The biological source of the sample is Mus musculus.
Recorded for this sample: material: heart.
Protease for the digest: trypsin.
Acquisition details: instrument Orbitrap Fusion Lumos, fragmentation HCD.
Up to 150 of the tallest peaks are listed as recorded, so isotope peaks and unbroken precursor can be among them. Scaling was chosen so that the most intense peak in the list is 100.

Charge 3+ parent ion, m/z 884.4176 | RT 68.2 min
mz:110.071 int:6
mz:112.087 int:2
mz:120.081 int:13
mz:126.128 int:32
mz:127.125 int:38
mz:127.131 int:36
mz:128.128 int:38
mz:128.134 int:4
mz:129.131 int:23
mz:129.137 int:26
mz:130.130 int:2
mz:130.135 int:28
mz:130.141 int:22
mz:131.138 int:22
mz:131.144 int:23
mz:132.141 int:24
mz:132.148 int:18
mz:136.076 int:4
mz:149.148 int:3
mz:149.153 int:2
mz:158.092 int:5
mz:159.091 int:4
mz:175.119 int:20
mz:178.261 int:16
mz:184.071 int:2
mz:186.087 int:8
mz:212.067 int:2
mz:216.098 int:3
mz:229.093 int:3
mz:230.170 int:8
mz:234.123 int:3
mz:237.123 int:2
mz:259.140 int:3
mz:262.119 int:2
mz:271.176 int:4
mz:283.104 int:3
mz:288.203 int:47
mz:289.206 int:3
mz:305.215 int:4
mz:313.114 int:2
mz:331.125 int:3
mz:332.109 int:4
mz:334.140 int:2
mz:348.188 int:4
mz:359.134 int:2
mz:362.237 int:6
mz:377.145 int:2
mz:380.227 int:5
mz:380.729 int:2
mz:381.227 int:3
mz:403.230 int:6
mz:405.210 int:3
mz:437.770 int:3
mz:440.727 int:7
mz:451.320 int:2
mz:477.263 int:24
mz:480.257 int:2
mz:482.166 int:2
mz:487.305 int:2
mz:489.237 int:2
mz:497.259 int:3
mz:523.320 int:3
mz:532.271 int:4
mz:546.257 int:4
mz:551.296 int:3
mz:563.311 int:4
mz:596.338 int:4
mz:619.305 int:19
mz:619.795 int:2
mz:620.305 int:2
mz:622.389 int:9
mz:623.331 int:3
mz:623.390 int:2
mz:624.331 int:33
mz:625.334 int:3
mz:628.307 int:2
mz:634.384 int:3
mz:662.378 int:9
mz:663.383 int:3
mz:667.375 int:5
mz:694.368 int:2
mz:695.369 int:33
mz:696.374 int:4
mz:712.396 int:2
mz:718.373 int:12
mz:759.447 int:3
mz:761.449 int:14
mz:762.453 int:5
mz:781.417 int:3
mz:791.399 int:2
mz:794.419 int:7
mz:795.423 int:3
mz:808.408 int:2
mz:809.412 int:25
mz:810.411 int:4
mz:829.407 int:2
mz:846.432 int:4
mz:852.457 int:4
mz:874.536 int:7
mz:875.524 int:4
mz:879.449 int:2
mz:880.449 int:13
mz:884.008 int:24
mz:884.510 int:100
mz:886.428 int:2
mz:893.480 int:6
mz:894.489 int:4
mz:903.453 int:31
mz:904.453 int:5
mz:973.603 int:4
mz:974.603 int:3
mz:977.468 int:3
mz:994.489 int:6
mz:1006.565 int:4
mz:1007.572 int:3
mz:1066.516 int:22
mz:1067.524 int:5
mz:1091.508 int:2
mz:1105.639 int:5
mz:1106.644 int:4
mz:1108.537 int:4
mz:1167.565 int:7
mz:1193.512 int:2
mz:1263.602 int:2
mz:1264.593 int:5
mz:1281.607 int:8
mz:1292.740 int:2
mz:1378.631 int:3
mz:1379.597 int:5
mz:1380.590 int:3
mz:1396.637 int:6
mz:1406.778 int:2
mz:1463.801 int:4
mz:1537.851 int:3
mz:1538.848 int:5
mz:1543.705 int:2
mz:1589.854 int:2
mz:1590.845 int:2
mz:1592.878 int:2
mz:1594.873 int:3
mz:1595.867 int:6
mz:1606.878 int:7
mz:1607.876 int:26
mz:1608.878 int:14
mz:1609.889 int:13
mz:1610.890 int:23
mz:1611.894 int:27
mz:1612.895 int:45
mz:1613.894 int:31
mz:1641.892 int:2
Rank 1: [TMTpro]-GDFANANNFDNTYGQVSEDLR (confidence 99%)
Elemental formula: C107[13C]7H168N30[15N]2O41
Precursor mass error: +3.4 ppm
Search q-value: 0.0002
Identified fragments: 175.119 y1, 288.203 y2, 403.230 y3, 532.271 y4, 619.305 y5, 718.373 y6, 846.432 y7, 903.453 y8, 1066.516 y9, 1167.565 y10, 1281.607 y11, 1396.637 y12, 1543.705 y13, 362.237 b1, 477.263 b2, 624.331 b3, 695.369 b4, 809.412 b5, 880.449 b6, 994.489 b7, 1108.537 b8, 158.092 y1-NH3, 271.176 y2-NH3, 829.407 y7-NH3, 886.428 y8-NH3, 1263.602 y11-H2O, 1378.631 y12-H2O, 1379.597 y12-NH3, 791.399 b5-H2O, 977.468 b7-NH3, 1091.508 b8-NH3, 596.338 a3, 667.375 a4, 781.417 a5, 852.457 a6, 186.087 int AN, 216.098 int NT, 229.093 int NN, 234.123 int NF-CO, 262.119 int NF, 313.114 int DNT-H2O, 331.125 int DNT, 332.109 int SED, 334.140 int DFA, 377.145 int NFD, 112.087 imm R-NH3, 120.081 imm F, 136.076 imm Y, 305.215 whole tag, 126.128 tag reporter, 127.125 tag reporter, 127.131 tag reporter, 128.128 tag reporter, 128.134 tag reporter, 129.131 tag reporter, 129.137 tag reporter, 130.130 tag reporter, 130.135 tag reporter, 130.141 tag reporter, 131.138 tag reporter, 131.144 tag reporter, 132.141 tag reporter, 132.148 tag reporter, 289.206 y2 13C, 620.305 y5 13C, 625.334 b3 13C, 696.374 b4 13C, 810.411 b5 13C, 904.453 y8 13C, 1067.524 y9 13C, 1380.590 y12-NH3 13C
Likely interfering peptide: [TMTpro]-GGGSVVIVGSVAGFTR, charge 2, m/z 884.01; its peaks: 480.257 y4, 551.296 y5, 563.311 b4, 662.378 b5, 761.449 b6, 794.419 y8, 874.536 b7, 893.480 y9, 973.603 b8, 1006.565 y10, 1105.639 y11